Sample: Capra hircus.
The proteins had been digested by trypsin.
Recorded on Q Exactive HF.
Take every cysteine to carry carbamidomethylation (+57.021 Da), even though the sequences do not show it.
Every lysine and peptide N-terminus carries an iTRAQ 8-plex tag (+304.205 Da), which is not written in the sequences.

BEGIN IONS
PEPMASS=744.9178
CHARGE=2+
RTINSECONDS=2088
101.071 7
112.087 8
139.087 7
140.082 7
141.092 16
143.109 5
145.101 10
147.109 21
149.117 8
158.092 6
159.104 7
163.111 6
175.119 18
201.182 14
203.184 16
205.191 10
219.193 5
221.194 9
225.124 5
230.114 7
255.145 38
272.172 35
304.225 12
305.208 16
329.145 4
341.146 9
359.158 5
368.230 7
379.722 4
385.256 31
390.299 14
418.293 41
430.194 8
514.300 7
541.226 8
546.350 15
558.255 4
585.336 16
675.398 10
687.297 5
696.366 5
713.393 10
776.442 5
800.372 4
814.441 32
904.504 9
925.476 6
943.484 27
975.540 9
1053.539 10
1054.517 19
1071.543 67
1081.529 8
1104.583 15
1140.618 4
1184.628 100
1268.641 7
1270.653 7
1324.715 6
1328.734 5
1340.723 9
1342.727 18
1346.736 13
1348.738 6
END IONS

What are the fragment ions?
immonium Q at 101.071; immonium R-NH3 at 112.087; y1-NH3 at 158.092; y1 at 175.119; internal TQ at 230.114; y2-NH3 at 255.145; y2 at 272.172; internal QAE at 329.145; internal QET-H2O at 341.146; internal QET at 359.158; y3-NH3 at 368.230; y3 at 385.256; a1 at 390.299; b1 at 418.293; internal ETQA at 430.194; y4 at 514.300; b2 at 546.350; y5 at 585.336; b3 at 675.398; y6-NH3 at 696.366; y6 at 713.393; b4 at 776.442; y7 at 814.441; b5 at 904.504; y8-H2O at 925.476; y8 at 943.484; b6 at 975.540; y9-H2O at 1053.539; y9-NH3 at 1054.517; y9 at 1071.543; b7 at 1104.583

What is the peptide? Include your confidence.
1. IQETQAELPR (prob. 99%)

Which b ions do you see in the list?
b1, b2, b3, b4, b5, b6 and b7.